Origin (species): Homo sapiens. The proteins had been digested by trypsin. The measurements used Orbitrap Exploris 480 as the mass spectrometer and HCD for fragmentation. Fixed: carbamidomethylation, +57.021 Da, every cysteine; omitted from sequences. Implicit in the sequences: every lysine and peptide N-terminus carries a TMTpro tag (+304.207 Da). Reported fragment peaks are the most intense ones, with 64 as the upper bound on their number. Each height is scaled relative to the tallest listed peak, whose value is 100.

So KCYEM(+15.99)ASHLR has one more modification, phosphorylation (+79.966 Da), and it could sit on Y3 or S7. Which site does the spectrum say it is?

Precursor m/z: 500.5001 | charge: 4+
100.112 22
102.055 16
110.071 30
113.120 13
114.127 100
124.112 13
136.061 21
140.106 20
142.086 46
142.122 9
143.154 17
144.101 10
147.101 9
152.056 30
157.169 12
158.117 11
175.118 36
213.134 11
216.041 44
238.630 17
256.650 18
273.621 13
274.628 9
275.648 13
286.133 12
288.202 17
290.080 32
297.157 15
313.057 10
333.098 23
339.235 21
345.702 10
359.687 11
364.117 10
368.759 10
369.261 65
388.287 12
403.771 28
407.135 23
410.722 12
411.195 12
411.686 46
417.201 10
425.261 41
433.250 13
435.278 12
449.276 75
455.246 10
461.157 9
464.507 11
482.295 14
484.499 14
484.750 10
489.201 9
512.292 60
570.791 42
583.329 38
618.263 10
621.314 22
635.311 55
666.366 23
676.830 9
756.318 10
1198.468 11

y4 at 512.292, b3^2 at 570.791 and b4^2 at 635.311 can be explained by Y3 but not by S7. So it is Y3: KCY(+79.97)EM(+15.99)ASHLR.

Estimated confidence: secure, 99%
Labelled peaks: 102.06 imm. E; 110.07 imm. H; 175.12 y1; 213.13 y3^2; 216.04 imm. Y(ph); 256.65 y4^2; 288.20 y2; 369.26 b1^2; 425.26 y3; 449.28 b2^2; 484.50 precursor-CH4SO^4; 484.75 precursor-CH4SO^4+i; 512.29 y4; 570.79 b3^2; 583.33 y5; 635.31 b4^2; 666.37 y6-CH4SO; 1198.47 y9-CH4SO